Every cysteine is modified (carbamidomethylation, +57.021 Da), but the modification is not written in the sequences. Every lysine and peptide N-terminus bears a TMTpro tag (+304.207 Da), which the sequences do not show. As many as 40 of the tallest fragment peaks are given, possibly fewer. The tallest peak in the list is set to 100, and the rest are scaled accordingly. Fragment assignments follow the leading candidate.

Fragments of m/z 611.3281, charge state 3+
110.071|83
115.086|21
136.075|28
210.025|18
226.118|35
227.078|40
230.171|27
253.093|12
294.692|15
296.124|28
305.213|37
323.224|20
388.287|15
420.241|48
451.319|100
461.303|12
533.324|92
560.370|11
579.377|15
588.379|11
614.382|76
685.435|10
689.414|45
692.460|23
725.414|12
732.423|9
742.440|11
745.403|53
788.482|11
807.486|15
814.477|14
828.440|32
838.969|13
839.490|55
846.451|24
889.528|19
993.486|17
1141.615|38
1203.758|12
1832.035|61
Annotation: y1 +K (451.319), y2 +Y (614.382), y3 +Q (742.440), y4 +P (839.490), b1 +D (420.241), b2 +L (533.324), b4 +PD (745.403), b5 +T (846.451), b6 +M[+15.9949] (993.486), y3-NH3 (725.414), b5-H2O (828.440), PQ internal (226.118), imm Y (136.075), whole tag (305.213)
Suggested sequence: DLPDTM[+15.9949]PQYK
Conf.: confident
Precursor error: -3.2 ppm; Share of listed intensity explained: 51%; Cleavages seen: 8 of 9; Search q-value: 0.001

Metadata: Digestion protease: trypsin. Instrument for these spectra: Orbitrap Exploris 480. Processing: isotope clusters collapsed and converted to charge 1; other peaks left as measured.